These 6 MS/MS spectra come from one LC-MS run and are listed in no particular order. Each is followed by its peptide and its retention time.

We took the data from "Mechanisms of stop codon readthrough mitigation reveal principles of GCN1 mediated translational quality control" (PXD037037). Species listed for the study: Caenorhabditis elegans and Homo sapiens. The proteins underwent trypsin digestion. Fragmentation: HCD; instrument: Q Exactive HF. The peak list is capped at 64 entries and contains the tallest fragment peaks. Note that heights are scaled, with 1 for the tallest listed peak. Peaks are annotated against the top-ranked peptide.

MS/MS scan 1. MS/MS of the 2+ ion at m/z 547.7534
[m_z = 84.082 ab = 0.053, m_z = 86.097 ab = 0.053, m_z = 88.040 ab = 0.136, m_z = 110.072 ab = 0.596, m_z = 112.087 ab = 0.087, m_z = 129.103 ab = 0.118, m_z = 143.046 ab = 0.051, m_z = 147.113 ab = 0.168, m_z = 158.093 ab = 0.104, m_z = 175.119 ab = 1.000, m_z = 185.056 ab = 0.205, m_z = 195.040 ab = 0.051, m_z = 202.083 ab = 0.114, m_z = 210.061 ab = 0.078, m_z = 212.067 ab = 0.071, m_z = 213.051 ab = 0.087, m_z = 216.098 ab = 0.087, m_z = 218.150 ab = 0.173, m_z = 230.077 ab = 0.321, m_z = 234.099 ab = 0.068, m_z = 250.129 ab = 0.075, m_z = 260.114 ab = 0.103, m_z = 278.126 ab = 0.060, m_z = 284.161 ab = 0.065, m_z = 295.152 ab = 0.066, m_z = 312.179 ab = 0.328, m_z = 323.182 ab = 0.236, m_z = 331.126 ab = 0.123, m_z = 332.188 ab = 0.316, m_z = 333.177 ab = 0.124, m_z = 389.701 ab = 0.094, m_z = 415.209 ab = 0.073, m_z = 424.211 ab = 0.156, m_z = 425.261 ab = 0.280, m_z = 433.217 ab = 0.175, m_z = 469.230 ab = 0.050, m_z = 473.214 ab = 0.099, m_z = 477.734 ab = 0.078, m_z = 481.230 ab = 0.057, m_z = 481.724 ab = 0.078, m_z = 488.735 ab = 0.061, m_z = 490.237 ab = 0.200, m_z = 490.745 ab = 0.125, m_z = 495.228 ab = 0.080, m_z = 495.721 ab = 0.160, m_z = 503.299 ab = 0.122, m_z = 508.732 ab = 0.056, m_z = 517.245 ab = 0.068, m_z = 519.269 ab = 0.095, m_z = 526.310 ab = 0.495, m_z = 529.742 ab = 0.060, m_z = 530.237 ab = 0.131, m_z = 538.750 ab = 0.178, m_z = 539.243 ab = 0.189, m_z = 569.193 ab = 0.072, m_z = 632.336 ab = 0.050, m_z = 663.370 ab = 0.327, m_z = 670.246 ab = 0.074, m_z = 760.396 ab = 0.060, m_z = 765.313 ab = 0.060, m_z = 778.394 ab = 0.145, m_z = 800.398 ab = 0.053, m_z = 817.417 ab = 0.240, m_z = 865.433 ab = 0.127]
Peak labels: 86.10 (L/I immonium), 88.04 (a1), 110.07 (H immonium), 112.09 (R-NH3 immonium), 158.09 (y1-NH3), 175.12 (y1), 202.08 (a2), 212.07 (b2-H2O), 213.05 (b2-NH3), 230.08 (b2), 295.15 (y2-NH3), 312.18 (y2), 323.18 (y5-H2O²⁺), 332.19 (y5²⁺), 389.70 (y6²⁺), 424.21 (y7-H2O²⁺), 425.26 (y3), 433.22 (y7²⁺), 481.23 (y8-H2O²⁺), 481.72 (y8-NH3²⁺), 490.24 (y8²⁺), 526.31 (y4), 538.75 (precursor-H2O²⁺), 539.24 (precursor-NH3²⁺), 569.19 (b5), 663.37 (y5), 670.25 (b6), 765.31 (b7-H2O), 778.39 (y6), 865.43 (y7)
Candidates:
- DNSDHTIHR	firm
Elution time: 9.0 minutes

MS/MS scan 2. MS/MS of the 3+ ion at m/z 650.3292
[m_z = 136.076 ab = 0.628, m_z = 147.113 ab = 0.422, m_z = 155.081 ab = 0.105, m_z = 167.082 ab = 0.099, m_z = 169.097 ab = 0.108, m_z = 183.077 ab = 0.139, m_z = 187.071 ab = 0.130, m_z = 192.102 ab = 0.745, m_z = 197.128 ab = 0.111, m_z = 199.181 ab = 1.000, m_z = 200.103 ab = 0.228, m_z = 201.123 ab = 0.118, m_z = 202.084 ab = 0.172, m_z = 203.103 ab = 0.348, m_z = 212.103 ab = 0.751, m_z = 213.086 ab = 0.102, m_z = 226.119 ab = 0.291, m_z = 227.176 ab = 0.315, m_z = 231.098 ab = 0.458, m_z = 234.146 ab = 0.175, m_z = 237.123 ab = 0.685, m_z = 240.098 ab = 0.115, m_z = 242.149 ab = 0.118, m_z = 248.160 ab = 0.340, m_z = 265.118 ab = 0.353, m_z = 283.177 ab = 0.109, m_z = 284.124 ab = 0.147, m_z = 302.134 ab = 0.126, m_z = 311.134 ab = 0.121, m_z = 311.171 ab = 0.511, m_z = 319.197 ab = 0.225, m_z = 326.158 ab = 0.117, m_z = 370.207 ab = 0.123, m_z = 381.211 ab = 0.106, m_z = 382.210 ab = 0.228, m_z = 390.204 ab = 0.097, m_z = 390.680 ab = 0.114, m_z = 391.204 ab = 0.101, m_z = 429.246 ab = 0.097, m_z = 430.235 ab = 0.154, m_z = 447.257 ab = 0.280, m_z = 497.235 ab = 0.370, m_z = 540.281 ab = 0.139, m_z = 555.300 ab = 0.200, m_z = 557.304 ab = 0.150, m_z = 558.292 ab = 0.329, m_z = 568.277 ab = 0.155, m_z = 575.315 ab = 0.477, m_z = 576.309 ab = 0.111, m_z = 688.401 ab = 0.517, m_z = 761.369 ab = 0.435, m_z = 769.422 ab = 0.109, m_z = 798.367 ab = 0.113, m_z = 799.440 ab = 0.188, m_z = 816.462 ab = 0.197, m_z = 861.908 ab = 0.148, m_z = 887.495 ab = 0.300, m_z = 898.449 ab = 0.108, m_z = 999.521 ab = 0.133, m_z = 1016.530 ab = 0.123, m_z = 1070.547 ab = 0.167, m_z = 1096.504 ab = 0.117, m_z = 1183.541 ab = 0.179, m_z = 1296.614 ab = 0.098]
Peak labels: 147.11 (y1), 199.18 (a2), 227.18 (b2), 234.15 (y2), 381.21 (y3), 761.37 (y13²⁺), 861.91 (y15²⁺), 1096.50 (y9), 1183.54 (y10), 1296.61 (y11)
Candidates:
- ILSNPQLSHEFSSQFSK	firm
Looks chimeric with: TEATEAFFGVTK (2+), giving 231.10 (b2), 248.16 (y2), 302.13 (b3), 769.42 (y7), 999.52 (y9), 1070.55 (y10)
Elution time: 101.8 minutes

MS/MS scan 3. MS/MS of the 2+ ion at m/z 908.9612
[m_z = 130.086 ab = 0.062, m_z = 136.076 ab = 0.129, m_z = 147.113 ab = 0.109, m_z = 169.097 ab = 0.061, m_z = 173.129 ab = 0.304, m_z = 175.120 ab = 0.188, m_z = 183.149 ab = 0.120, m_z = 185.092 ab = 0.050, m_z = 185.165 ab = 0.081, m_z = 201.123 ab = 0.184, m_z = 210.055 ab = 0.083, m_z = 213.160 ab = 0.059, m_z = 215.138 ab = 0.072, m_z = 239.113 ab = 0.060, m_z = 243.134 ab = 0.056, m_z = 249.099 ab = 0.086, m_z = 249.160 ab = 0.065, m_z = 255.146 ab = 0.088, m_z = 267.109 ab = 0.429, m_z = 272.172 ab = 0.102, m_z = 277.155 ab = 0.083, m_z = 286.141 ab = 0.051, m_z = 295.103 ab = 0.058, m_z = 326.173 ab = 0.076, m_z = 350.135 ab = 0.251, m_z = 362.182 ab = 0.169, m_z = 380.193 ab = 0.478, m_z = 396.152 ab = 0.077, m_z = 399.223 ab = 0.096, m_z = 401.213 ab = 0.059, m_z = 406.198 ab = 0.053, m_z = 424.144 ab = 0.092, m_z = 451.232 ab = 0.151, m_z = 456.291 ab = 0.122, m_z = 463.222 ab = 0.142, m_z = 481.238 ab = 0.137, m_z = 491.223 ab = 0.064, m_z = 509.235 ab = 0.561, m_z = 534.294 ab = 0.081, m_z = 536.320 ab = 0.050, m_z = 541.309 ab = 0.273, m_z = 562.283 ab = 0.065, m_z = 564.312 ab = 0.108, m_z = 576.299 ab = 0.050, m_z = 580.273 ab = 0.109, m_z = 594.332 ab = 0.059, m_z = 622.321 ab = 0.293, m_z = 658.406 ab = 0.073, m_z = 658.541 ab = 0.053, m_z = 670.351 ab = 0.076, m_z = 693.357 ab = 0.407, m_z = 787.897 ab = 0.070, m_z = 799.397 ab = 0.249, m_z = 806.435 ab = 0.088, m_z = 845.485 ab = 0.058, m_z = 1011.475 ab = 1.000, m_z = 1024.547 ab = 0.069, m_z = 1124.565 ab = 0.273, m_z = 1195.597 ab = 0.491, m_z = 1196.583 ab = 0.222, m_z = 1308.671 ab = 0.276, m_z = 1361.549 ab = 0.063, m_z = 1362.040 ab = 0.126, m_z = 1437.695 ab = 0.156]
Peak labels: 169.10 (int. AP), 175.12 (y1), 215.14 (a2), 239.11 (int. EH-CO), 243.13 (b2), 249.10 (int. EH-H2O), 255.15 (y2-NH3), 267.11 (int. EH), 272.17 (y2), 326.17 (int. LPD), 362.18 (b3-H2O), 380.19 (b3), 396.15 (int. EHE), 451.23 (int. HEIA), 481.24 (a4), 491.22 (b4-H2O), 509.24 (b4), 541.31 (y5), 622.32 (b5), 670.35 (y6), 693.36 (b6), 787.90 (y14²⁺), 799.40 (y7), 806.44 (b7), 1011.48 (y9), 1124.57 (y10), 1195.60 (y11), 1308.67 (y12)
Candidates:
- LEHEIALPDEEPTAPR	firm
Elution time: 88.7 minutes

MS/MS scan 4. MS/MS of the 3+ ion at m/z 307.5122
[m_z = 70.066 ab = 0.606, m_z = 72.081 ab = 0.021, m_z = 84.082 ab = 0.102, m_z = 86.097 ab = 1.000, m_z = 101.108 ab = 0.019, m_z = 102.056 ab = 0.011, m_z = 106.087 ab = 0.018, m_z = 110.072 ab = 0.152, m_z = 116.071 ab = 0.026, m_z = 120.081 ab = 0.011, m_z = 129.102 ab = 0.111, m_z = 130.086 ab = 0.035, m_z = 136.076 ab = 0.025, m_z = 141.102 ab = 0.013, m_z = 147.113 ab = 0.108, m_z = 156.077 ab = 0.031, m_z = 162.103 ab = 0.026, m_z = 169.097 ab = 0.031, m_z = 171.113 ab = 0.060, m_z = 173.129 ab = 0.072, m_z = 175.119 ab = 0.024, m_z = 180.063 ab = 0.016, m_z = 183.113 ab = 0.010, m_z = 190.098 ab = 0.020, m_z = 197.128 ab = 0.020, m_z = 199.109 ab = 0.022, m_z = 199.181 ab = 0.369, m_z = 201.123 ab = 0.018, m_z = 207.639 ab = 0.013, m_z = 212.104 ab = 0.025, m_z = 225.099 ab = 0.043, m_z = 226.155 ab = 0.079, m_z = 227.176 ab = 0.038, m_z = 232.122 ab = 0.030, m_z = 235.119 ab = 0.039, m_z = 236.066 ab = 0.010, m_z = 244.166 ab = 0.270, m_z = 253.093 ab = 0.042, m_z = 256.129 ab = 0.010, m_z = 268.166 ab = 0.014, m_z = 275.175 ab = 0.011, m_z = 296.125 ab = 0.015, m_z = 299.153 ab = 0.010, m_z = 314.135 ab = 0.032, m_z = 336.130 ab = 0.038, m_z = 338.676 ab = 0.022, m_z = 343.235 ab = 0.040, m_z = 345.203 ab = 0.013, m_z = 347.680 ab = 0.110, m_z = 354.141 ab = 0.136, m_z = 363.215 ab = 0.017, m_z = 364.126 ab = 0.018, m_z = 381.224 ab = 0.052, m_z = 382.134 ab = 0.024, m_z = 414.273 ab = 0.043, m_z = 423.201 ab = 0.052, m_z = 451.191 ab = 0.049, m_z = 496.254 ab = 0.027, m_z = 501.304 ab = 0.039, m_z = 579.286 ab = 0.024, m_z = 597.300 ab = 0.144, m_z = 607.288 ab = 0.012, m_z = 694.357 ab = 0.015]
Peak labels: 70.07 (P immonium), 84.08 (K-NH3 immonium), 86.10 (L/I immonium), 101.11 (K immonium), 110.07 (H immonium), 129.10 (y1-H2O), 130.09 (y1-NH3), 147.11 (y1), 171.11 (int. PT-CO), 199.11 (int. PT), 199.18 (a2), 225.10 (int. DH-CO), 226.16 (y2-H2O), 227.18 (b2), 232.12 (y6³⁺), 235.12 (int. HP), 244.17 (y2), 253.09 (int. DH), 296.13 (int. PTD-H2O), 299.15 (y5²⁺), 314.14 (int. PTD), 336.13 (int. TDH-H2O), 338.68 (y6-H2O²⁺), 347.68 (y6²⁺), 354.14 (int. TDH), 363.22 (y3-H2O), 381.22 (y3), 451.19 (int. PTDH), 496.25 (y4), 579.29 (y5-H2O), 597.30 (y5), 694.36 (y6)
Candidates:
- LLPTDHPK	firm
Elution time: 30.0 minutes

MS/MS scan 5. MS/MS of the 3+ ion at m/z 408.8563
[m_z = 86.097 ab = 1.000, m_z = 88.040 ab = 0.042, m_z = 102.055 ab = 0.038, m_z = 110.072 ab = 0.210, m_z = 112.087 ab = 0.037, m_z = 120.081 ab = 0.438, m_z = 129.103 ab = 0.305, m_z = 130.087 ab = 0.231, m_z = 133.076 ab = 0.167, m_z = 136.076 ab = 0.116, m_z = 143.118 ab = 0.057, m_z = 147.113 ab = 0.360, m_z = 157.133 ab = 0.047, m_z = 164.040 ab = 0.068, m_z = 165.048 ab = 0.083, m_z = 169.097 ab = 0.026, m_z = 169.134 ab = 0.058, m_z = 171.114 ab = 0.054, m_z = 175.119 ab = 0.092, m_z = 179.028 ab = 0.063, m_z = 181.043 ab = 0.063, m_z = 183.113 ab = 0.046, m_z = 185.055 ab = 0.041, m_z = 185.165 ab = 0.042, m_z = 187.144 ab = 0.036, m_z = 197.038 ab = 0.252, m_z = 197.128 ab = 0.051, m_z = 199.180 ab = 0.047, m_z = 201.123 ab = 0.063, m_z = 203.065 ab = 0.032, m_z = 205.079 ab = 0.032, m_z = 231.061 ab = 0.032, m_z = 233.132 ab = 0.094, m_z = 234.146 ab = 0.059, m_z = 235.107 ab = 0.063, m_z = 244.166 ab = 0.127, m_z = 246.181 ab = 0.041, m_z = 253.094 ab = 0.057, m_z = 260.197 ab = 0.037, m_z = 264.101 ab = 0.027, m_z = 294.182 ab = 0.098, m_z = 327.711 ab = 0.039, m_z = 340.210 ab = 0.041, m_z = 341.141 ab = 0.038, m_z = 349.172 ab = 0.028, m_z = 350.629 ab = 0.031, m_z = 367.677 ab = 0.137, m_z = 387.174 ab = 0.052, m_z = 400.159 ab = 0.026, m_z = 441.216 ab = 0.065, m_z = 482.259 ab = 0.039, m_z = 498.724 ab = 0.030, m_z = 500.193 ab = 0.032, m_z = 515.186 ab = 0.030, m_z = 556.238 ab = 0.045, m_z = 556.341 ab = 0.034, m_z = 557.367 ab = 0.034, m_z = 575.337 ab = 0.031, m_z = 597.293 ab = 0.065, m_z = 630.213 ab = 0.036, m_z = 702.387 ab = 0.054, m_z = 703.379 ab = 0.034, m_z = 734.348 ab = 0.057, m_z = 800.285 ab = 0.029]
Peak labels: 86.10 (L/I immonium), 88.04 (D immonium), 110.07 (H immonium), 120.08 (F immonium), 129.10 (y1-H2O), 130.09 (y1-NH3), 147.11 (y1), 185.06 (int. DS-H2O), 201.12 (a2), 203.07 (int. DS), 231.06 (int. DD), 253.09 (int. HD), 294.18 (y2), 367.68 (y6²⁺), 400.16 (int. DFH), 441.22 (y7²⁺), 482.26 (y4), 498.72 (y8²⁺), 515.19 (int. DDFH), 556.24 (y9²⁺), 597.29 (y5), 734.35 (y6)
Candidates:
- LDDFHDSTFK	firm
Elution time: 56.6 minutes

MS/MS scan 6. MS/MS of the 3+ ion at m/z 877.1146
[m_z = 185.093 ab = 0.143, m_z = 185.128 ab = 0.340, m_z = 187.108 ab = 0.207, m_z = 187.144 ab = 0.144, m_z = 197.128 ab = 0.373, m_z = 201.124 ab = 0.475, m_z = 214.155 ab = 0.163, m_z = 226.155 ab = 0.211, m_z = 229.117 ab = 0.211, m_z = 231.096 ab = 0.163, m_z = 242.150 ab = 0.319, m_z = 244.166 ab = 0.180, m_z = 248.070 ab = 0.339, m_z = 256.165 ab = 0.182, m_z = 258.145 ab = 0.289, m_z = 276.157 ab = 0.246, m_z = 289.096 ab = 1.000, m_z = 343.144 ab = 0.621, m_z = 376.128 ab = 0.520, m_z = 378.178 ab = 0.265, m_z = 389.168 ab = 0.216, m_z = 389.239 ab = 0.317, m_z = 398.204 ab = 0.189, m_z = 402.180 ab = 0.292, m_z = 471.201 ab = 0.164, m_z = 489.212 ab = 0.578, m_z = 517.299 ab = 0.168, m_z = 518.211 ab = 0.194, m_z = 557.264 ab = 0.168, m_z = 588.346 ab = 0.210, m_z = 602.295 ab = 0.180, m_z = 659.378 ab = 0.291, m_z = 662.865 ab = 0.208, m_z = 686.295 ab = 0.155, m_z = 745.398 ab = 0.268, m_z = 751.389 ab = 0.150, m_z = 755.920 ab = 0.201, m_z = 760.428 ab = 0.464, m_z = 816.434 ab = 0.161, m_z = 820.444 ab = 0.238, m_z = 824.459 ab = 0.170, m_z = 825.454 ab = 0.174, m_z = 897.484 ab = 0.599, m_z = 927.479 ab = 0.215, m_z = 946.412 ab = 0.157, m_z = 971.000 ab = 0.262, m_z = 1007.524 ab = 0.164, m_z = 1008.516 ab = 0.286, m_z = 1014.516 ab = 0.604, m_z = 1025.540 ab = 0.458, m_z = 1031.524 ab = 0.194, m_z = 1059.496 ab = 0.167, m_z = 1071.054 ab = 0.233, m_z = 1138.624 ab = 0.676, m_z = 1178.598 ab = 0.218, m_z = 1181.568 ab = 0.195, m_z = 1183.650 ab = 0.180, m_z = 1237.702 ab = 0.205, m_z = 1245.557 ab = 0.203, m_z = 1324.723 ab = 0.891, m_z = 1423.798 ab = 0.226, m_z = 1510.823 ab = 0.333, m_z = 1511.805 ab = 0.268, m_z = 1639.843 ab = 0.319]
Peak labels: 187.11 (int. SV), 201.12 (b2), 214.16 (int. QL-CO), 229.12 (int. VE), 242.15 (int. QL), 248.07 (int. SC[+57.0215]), 258.15 (y2-H2O), 276.16 (y2), 289.10 (int. C[+57.0215]Q), 343.14 (b3-H2O), 376.13 (int. SC[+57.0215]Q), 389.17 (int. SSDV), 389.24 (y3), 402.18 (int. C[+57.0215]QL), 471.20 (b4-H2O), 489.21 (b4), 517.30 (y4), 588.35 (y5), 602.30 (b5), 659.38 (y6), 662.87 (y12²⁺), 755.92 (y14²⁺), 760.43 (y7), 820.44 (y15²⁺), 897.48 (y8), 927.48 (y17²⁺), 971.00 (y18²⁺), 1007.52 (y9-H2O), 1008.52 (y9-NH3), 1014.52 (y19²⁺), 1025.54 (y9), 1071.05 (y20²⁺), 1138.62 (y10), 1237.70 (y11), 1324.72 (y12), 1423.80 (y13), 1510.82 (y14), 1639.84 (y15)
Candidates:
- LSC[+57.0215]QLSSDVESVSVIQHTAAQLEK	firm
Elution time: 140.2 minutes